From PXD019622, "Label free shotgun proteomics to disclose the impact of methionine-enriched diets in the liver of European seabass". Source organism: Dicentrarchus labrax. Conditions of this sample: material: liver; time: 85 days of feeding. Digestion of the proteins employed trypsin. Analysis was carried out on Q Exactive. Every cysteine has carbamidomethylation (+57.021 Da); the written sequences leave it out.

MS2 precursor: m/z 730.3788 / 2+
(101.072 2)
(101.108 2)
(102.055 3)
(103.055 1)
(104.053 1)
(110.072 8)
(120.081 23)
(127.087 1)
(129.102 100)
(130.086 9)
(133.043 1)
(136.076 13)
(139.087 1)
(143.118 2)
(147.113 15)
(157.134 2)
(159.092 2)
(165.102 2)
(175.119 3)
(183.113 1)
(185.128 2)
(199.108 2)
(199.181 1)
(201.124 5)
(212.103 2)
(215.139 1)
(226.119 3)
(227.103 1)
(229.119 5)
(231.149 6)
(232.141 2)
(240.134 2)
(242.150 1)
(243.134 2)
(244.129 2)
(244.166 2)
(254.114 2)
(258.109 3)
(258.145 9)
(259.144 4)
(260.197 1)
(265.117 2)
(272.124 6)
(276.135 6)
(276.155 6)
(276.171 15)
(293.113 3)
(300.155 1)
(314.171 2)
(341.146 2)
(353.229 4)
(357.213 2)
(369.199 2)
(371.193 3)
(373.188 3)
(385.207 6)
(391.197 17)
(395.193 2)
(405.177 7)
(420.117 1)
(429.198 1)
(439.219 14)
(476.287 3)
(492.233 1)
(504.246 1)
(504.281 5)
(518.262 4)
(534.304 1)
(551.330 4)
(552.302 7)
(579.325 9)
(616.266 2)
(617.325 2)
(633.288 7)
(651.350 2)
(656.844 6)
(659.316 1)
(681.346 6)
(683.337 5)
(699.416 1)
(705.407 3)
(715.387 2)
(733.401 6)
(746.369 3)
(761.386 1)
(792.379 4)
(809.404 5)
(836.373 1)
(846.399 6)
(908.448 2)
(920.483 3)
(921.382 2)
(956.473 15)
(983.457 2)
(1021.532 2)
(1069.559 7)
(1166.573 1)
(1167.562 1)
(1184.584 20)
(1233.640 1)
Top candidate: FKDIFQEIYEK, probability 99%
Mods: none
Formula: C70H102N14O20
Monoisotopic mass: 1458.7395 Da
Precursor error: +2.4 ppm
Matched intensity: 67%
Bonds covered: 10 of 10
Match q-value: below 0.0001
Species: Dicentrarchus labrax
Measured neutral mass: 1458.743 Da
Order not shown by the fragments: none
What each peak is: 101.072 Imm-Q | 101.108 Imm-K | 102.055 Imm-E | 120.081 Imm-F | 129.102 y1-18 | 130.086 y1-17 | 136.076 Imm-Y | 147.113 y1 | 201.124 int DI-28 | 215.139 int EI-28 | 229.119 int DI | 243.134 int EI | 244.129 int KD | 258.109 int QE | 258.145 y2-18 | 259.144 b2-17 | 265.117 int YE-28 | 276.135 int FQ | 276.155 y2 | 276.171 b2 | 293.113 int YE | 357.213 int KDI | 371.193 int QEI | 373.188 b3-18 | 391.197 b3 | 405.177 int FQE | 439.219 y3 | 476.287 a4 | 504.246 int DIFQ | 504.281 b4 | 518.262 int IFQE | 552.302 y4 | 651.350 b5 | 656.844 y10(2+) | 681.346 y5 | 792.379 y6-17 | 809.404 y6 | 908.448 b7 | 956.473 y7 | 1021.532 b8 | 1069.559 y8 | 1167.562 b9-17